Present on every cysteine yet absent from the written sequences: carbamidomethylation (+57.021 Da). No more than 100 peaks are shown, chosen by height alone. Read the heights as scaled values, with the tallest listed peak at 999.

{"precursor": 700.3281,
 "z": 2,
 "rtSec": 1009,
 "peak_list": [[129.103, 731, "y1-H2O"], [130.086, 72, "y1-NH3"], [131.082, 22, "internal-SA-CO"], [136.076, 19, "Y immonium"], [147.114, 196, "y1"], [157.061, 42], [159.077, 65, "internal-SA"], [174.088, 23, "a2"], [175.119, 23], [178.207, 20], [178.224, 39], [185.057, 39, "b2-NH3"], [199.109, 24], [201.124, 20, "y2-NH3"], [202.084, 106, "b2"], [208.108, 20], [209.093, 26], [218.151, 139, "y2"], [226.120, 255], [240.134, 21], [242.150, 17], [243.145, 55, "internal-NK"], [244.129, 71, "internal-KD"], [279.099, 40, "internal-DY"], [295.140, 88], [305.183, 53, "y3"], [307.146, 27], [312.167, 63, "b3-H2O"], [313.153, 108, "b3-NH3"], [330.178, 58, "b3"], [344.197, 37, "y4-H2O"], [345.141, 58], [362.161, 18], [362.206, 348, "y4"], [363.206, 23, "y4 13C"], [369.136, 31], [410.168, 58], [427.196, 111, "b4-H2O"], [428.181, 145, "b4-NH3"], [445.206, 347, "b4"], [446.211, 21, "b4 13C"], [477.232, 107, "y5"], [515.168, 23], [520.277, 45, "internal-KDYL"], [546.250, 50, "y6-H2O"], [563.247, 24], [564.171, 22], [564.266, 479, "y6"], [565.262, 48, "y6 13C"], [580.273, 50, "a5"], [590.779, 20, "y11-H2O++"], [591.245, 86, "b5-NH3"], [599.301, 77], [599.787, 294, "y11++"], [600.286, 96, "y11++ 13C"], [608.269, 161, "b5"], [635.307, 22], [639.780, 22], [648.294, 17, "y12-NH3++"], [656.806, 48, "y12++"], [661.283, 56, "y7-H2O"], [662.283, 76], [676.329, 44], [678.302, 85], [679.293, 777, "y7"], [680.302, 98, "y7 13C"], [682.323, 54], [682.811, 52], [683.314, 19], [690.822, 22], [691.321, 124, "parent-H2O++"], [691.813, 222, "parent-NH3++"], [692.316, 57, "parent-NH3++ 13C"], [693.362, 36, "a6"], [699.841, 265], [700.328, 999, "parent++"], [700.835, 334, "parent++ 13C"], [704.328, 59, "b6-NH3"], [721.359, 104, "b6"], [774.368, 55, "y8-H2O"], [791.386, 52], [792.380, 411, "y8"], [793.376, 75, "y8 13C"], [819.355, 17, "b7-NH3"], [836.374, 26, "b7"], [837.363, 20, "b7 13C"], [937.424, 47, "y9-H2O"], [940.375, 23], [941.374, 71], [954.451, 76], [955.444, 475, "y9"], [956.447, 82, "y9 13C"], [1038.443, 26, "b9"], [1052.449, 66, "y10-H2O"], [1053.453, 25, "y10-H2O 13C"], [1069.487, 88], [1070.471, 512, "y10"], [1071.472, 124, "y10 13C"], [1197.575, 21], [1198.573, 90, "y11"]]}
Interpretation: SNKDYLN[Deamidated]SDGSAK - firm, 99%
Mods: deamidation on N7
Chemical formula: C57H90N16O25
Measured neutral mass: 1398.642 Da
Residues the ladder does not order: none

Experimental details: Experimental condition: run type: standard; material: synthetic tryptic peptide pool. Instrument: Orbitrap Fusion ETD, HCD. Source: synthetic peptides.